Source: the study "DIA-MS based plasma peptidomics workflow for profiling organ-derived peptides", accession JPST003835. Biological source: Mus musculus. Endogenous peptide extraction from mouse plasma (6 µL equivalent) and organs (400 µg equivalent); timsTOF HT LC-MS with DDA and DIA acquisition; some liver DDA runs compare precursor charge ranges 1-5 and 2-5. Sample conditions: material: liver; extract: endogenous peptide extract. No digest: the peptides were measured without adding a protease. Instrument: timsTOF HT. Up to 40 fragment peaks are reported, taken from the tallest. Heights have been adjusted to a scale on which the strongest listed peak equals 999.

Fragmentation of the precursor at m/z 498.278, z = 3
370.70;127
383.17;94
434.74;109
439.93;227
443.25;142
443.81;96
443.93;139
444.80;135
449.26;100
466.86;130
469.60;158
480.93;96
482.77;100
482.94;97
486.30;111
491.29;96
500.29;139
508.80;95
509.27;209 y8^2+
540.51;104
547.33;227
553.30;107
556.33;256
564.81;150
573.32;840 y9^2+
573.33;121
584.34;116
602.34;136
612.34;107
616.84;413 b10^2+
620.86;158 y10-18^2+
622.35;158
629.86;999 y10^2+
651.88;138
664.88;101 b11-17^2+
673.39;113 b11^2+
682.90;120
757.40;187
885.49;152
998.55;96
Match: SFIKQQRDTKLE
Probability correct: 90%
Formula: C65H109N19O21; Cleavages seen: 5 of 11; Neutral mass: 1491.812 Da